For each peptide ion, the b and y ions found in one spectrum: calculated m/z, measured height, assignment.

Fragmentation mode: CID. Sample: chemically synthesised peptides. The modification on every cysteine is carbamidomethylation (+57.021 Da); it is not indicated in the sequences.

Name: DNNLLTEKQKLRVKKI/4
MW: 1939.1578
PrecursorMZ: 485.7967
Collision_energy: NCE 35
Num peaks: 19
194.650 2 y3 2+
230.077 6 b2
344.120 2 b3
380.936 3 y9 3+
423.950 3 y10 3+
433.242 1 b11 3+
457.204 10 b4
457.633 20 y11 3+
495.328 23 y12 3+
533.022 36 y13 3+
560.997 4 b14 3+
570.288 2 b5
570.901 100 y9 2+
592.817 6 b10 2+
603.695 14 b15 3+
609.051 13 y15 3+
635.422 2 y10 2+
685.946 2 y11 2+
742.488 3 y12 2+

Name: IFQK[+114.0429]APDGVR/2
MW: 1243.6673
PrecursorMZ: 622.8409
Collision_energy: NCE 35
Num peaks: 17
261.160 8 b2
331.209 19 y3
389.218 9 b3
428.735 2 y7 2+
446.236 3 y4
486.251 2 b8 2+
492.765 47 y8 2+
543.289 100 y5
566.299 43 y9 2+
614.326 82 y6
631.356 13 b4
702.393 55 b5
799.446 1 b6
856.464 39 y7
914.473 10 b7
984.522 16 y8
1070.563 10 b9

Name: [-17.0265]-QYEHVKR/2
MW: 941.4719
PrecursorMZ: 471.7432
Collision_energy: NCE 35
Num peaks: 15
175.119 57 y1
270.174 80 y4 2+
271.106 1 b4 2+
275.103 7 b2
303.214 91 y2
334.696 9 y5 2+
384.687 1 b6 2+
402.282 100 y3
404.145 1 b3
416.227 2 y6 2+
539.341 39 y4
541.204 100 b4
640.273 59 b5
668.384 6 y5
768.367 25 b6